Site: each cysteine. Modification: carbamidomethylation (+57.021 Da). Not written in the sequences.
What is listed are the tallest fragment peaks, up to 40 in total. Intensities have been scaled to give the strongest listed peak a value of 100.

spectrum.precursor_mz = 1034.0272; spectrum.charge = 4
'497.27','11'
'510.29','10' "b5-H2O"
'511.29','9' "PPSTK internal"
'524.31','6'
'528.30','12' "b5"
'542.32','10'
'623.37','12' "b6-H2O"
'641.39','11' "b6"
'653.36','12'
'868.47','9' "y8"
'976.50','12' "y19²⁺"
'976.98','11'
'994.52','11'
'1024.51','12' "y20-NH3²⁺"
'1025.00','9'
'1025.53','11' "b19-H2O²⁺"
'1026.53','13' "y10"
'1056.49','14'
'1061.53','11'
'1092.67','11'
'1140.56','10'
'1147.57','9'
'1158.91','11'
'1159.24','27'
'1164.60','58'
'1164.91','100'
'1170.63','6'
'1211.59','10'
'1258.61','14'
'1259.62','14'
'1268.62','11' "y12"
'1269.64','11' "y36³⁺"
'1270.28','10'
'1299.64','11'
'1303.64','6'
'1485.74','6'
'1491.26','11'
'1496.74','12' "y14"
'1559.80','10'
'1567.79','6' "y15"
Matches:
1. LLVDSLPPSTKPFQEAQSELNQAAADLNQSAGEVVHATR isolated at M+1 (0.45)
2. LLVDSLPPSTKPFQEAQSELN(deam)QAAADLNQSAGEVVHATR (0.05)
3. anything else (0.50)
Either deamidation, or the instrument picked a heavier isotope.
Measured neutral mass: 4132.080 Da (M+1 peak)

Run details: The sample analysed here came from Homo sapiens. Sample conditions: material: lung tissue; clinical group: lung adenocarcinoma tumor; method: nanoLC-MS/MS, Q Exactive Plus, data-dependent, label-free. Digest: trypsin. The peptide ions were fragmented by HCD.